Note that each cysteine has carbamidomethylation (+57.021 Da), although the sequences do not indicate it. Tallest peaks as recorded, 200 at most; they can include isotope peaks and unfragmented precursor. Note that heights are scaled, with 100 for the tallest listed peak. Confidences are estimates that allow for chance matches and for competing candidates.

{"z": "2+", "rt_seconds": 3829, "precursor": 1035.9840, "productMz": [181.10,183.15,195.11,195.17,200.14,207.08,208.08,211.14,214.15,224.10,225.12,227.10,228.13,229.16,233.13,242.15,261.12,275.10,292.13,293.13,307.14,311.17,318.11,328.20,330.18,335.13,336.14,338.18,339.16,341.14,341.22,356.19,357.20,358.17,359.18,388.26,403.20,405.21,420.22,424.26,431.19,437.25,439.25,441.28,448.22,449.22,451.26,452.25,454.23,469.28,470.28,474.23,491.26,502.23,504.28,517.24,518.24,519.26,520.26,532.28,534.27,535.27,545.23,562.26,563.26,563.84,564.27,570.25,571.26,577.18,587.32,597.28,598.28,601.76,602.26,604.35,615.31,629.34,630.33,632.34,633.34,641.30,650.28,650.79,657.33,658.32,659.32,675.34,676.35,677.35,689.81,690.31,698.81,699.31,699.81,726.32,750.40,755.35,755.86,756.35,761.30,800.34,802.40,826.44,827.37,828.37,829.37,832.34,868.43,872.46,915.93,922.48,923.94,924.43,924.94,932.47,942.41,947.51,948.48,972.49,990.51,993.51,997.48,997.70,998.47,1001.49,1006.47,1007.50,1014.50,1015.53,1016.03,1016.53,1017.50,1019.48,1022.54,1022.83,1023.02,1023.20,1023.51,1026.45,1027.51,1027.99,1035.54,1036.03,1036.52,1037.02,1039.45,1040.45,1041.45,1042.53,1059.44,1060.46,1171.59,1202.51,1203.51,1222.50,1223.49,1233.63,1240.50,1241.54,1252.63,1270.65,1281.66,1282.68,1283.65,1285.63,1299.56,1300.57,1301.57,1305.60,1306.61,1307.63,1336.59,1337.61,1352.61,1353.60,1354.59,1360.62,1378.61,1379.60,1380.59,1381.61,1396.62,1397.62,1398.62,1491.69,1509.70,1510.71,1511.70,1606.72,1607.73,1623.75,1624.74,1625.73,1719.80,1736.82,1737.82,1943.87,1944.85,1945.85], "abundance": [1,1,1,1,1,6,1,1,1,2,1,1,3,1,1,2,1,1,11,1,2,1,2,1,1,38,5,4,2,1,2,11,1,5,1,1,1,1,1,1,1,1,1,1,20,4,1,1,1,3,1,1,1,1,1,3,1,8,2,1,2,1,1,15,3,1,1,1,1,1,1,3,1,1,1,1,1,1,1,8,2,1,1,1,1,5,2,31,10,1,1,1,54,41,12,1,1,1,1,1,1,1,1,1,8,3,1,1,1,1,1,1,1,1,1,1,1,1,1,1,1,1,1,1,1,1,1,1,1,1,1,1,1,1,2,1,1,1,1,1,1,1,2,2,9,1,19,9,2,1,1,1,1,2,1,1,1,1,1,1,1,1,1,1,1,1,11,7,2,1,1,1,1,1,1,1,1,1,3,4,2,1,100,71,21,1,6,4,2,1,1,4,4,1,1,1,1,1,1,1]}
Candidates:
#1 [+43.0058]-YQLNLPPYPDTECVYR (0.99)
Mods: carbamylation on the N-terminus
Elemental formula: C93H135N23O29S
Precursor mass error: +0.9 ppm
Share of listed intensity explained: 84%
From protein: NAD(P)H-hydrate epimerase (NAXE, Q8NCW5)
Protein positions: 271-286
Observed mass: 2069.953 Da
Residues whose order the peaks leave open: P9-D10, Y15-R16
Explained peaks: 1396.62 (y_11), 1397.62 (y_11 isotope), 698.81 (y_11++), 699.31 (y_11++ isotope), 335.13 (b_2), 675.34 (b_5), 1398.62 (y_11 2nd isotope), 448.22 (b_3), 1039.45 (y_8), 562.26 (b_4), 699.81 (y_11++ 2nd isotope), 356.19 (internal QLN), 1299.56 (y_10), 676.35 (b_5 isotope), 1040.45 (y_8 isotope), 827.37 (y_6), 1300.57 (y_10 isotope), 207.08 (b_1), 1509.70 (y_12), 658.32 (b_5-NH3), 358.17 (internal PPY), 336.14 (b_2 isotope), 1510.71 (y_12 isotope), 1623.75 (y_13), 1624.74 (y_13 isotope), 338.18 (y_2), 1379.60 (y_11-NH3), 449.22 (b_3 isotope), 1378.61 (y_11-H2O), 563.26 (b_4 isotope), 228.13 (internal LN), 828.37 (y_6 isotope), 469.28 (internal QLNL), 597.28 (y_4), 341.22 (internal LNL), 242.15 (internal QL), 534.27 (a_4), 1301.57 (y_10 2nd isotope), 318.11 (b_2-NH3), 1041.45 (y_8 2nd isotope), 1511.70 (y_12 2nd isotope), 1202.51 (y_9), 1380.59 (y_11-NH3 isotope), 307.14 (a_2), 659.32 (b_5-NH3 isotope), 357.20 (internal QLN isotope), 420.22 (a_3), 1203.51 (y_9 isotope), 677.35 (b_5 2nd isotope), 1737.82 (y_14 isotope), 650.28 (y_10++), 545.23 (b_4-NH3), 570.25 (internal PPYPD), 650.79 (y_10++ isotope), 755.35 (y_12++), 1736.82 (y_14), 431.19 (b_3-NH3), 924.43 (y_15-NH3++), 598.28 (y_4 isotope), 601.76 (y_9++), 359.18 (internal PPY isotope), 689.81 (y_11-H2O++), 726.32 (y_5), 535.27 (a_4 isotope), 1606.72 (y_13-NH3), 923.94 (y_15-H2O++), 233.13 (internal PY-CO), 657.33 (b_5-H2O), 690.31 (y_11-H2O++ isotope), 211.14 (internal LP), 437.25 (y_3), 183.15 (internal LP-CO), 470.28 (internal QLNL isotope), 755.86 (y_12++ isotope), 1607.73 (y_13-NH3 isotope), 261.12 (internal PY), 214.15 (internal QL-CO), 208.08 (b_1 isotope), 564.27 (b_4 2nd isotope), 829.37 (y_6 2nd isotope), 602.26 (y_9++ isotope), 1014.50 (b_8-H2O), 756.35 (y_12++ 2nd isotope), 1491.69 (y_12-H2O), 195.11 (internal PP), 200.14 (internal LN-CO), 1719.80 (y_14-NH3)

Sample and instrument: Organism(s): Homo sapiens. Conditions of this sample: strain: BT-474; material: cultured breast cancer cells; extract: full proteome, hydrophilic strong anion exchange fractionation; fraction: 22. Proteolysis was carried out with trypsin. The fragmentation method was HCD.